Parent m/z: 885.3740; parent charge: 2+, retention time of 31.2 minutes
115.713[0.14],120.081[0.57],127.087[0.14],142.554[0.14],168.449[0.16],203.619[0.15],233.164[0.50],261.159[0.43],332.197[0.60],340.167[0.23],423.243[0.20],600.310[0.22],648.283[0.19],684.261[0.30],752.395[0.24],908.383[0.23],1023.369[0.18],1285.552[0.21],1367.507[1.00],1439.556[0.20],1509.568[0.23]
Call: FIAAPSC(+57.02)DEMGNMNGR, probable
Modified residues: carbamidomethylation on C7 | Chemical formula: C71H112N22O25S3 | Error: +0.2 ppm | Explained intensity: 65% | Observed mass: 1768.733 Da | Specificity: one end was not made by the enzyme | Residues the ladder does not order: F1-I2, P5-D8, E9-M10, G11-R16
Fragment assignments: [(120.08, "imm F"), (233.16, "a2"), (261.16, "b2"), (332.20, "b3"), (648.28, "y6"), (684.26, "y12²⁺"), (908.38, "y8"), (1367.51, "y12"), (1509.57, "y14")]

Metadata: Proteins were digested with trypsin. The peptide ions were fragmented by HCD; the mass spectrometer was Q Exactive HF.